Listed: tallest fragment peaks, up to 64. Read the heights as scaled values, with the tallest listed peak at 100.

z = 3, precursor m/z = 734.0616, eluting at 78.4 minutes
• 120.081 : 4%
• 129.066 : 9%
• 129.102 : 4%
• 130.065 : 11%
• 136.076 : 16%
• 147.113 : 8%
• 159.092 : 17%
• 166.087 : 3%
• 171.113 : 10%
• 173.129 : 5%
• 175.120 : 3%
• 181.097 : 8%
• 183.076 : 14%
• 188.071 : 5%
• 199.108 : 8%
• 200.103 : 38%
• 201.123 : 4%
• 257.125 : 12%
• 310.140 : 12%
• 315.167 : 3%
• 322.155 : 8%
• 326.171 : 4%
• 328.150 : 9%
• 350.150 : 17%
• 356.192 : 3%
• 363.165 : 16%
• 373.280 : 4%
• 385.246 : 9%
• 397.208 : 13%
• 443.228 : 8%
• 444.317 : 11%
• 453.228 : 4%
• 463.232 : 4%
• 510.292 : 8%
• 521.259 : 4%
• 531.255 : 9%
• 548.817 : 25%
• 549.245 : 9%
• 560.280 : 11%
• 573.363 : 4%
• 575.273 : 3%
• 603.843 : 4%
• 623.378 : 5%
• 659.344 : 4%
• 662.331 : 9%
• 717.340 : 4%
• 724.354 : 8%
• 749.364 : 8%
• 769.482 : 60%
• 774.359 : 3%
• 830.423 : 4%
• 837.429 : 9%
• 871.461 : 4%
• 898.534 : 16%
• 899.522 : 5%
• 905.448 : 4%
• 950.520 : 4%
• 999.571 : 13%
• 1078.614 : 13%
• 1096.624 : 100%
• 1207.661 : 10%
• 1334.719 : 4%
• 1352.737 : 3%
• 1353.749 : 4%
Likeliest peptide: AQYWLSVGAQPTEPVEALLK
Chance of being right: 99%
Modifications: none
Elemental formula: C102H158N24O30
Cleavages seen: 15 of 19
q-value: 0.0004
Measured neutral mass: 2199.163 Da
Residues the ladder does not order: A1-Q2, A9-Q10, P14-V15
Assignments: {"y10+": 1096.624, "y7+": 769.482, "b2+": 200.103, "y10++": 548.817, "int. YW": 350.150, "immonium W": 159.092, "immonium Y": 136.076, "b3+": 363.165, "y8+": 898.534, "b2-NH3+": 183.076, "y9+": 999.571, "int. PVEA": 397.208, "y10-H2O+": 1078.614, "int. PTE-H2O": 310.140, "int. GAQ": 257.125, "y4+": 444.317, "y11-NH3+": 1207.661, "int. PT-CO": 171.113, "y7++": 385.246, "int. GA": 129.066, "b5+": 662.331, "b4+": 549.245, "int. PTE": 328.150, "y1+": 147.113, "int. YW-CO": 322.155, "b6+": 749.364, "int. PVEAL": 510.292, "int. PT-H2O": 181.097, "int. PT": 199.108, "int. PVEALL": 623.378, "int. LS-CO": 173.129, "y5+": 573.363, "y1-H2O+": 129.102, "b8+": 905.448, "int. YWL": 463.232, "y13+ 13C": 1353.749, "int. EPV": 326.171, "y13-H2O+": 1334.719, "y3+": 373.280, "int. LS": 201.123, "b7-H2O+": 830.423, "y11-H2O++": 603.843, "int. VGAQ": 356.192, "int. SVGA": 315.167, "y13+": 1352.737}

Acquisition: Proteins were proteolysed with trypsin. The mass spectrometer used was Q Exactive, with HCD as the fragmentation method.